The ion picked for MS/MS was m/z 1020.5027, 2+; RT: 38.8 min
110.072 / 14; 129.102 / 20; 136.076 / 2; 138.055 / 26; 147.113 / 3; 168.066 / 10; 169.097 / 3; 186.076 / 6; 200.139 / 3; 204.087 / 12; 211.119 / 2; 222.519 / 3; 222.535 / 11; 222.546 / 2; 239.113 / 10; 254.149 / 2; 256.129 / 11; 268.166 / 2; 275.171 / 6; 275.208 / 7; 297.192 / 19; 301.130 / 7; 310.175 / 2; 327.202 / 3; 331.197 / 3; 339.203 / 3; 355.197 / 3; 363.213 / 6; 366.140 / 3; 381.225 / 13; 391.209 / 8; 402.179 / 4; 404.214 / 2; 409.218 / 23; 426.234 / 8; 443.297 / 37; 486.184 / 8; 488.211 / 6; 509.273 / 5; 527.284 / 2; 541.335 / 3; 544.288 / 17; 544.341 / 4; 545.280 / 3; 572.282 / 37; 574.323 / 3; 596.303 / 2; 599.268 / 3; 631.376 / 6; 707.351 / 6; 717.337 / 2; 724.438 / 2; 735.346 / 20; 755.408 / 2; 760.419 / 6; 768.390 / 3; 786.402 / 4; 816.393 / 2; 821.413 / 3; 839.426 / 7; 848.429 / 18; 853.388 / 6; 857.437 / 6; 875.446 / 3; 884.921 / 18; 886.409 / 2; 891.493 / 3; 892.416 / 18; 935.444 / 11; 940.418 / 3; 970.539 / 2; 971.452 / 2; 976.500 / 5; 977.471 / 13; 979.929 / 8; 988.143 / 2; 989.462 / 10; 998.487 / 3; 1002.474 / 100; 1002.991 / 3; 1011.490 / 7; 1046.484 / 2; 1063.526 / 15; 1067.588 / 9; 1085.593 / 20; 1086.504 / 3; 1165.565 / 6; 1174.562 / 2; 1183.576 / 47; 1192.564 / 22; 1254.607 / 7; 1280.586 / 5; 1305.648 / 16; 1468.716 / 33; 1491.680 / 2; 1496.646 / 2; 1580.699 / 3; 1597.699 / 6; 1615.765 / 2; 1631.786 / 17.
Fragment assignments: 147.113 -> y1; 275.208 -> y2; 443.297 -> y4; 544.341 -> y5; 631.376 -> y6; 760.419 -> y7; 875.446 -> y8; 976.500 -> y9; 1063.526 -> y10; 1192.564 -> y11; 1305.648 -> y12; 1468.716 -> y13; 1631.786 -> y14; 816.393 -> y14^2+; 884.921 -> y15^2+; 935.444 -> y16^2+; 409.218 -> b4; 572.282 -> b5; 735.346 -> b6; 848.429 -> b7; 977.471 -> b8; 1280.586 -> b11; 1496.646 -> b13; 1597.699 -> b14; 129.102 -> y1-H2O; 857.437 -> y8-H2O; 1174.562 -> y11-H2O; 254.149 -> b3-H2O; 391.209 -> b4-H2O; 717.337 -> b6-H2O; 1046.484 -> b9-H2O; 381.225 -> a4; 544.288 -> a5; 707.351 -> a6; 1011.490 -> prec-H2O^2+; 169.097 -> int PA; 200.139 -> int AK; 211.119 -> int TH-CO; 239.113 -> int TH; 297.192 -> int PAK; 301.130 -> int HY; 402.179 -> int THY; 110.072 -> H immonium; 136.076 -> Y immonium
Interpretation: GITHYYIESTDESTPAKK - 0.99
Theoretical neutral mass: 2038.9848 Da
Matched intensity: 52%
Cleavages seen: 15 of 17
Protein's organism: Homo sapiens
Neutral mass: 2038.991 Da

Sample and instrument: The sample was prepared from Homo sapiens. The enzyme used for digestion was trypsin. Peptide fragmentation: HCD.